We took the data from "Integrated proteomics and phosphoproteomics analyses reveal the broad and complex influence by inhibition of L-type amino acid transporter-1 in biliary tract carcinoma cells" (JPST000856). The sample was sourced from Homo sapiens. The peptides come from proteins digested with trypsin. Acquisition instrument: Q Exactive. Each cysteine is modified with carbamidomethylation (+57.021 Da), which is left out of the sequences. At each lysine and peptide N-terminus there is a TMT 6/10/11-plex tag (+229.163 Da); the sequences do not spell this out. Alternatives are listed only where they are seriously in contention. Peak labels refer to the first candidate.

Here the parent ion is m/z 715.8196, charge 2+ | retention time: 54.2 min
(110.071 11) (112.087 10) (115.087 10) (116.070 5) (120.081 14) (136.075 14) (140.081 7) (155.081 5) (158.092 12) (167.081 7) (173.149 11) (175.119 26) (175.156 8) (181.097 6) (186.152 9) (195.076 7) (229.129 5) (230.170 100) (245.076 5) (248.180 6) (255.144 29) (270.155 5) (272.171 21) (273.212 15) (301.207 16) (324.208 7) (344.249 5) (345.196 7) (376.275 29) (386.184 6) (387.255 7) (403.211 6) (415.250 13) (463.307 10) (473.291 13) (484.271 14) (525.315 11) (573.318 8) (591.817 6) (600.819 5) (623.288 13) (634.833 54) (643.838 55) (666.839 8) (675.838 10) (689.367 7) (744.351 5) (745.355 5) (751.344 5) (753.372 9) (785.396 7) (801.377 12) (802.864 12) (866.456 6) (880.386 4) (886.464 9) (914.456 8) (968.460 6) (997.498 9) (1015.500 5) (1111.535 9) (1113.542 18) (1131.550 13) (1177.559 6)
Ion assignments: 112.087 [imm R-17]; 158.092 [y1-17]; 175.119 [y1]; 230.170 [cleaved tag]; 255.144 [y2-17]; 272.171 [y2]; 273.212 [a1]; 301.207 [b1]; 386.184 [y3-17]; 387.255 [a2]; 403.211 [y3]; 415.250 [b2]; 484.271 [b3-98]; 573.318 [y5]; 666.839 [parent-98^2+]; 785.396 [y7-64]
Possible identities: {"ANS(ph)M(ox)EGLMPR": "75%", "ANS(ph)MEGLM(ox)PR": "25%"}
Protein match: Adenylate cyclase type 6 (ADCY6, O43306) | Residues: 574-583 | Observed mass: 1429.625 Da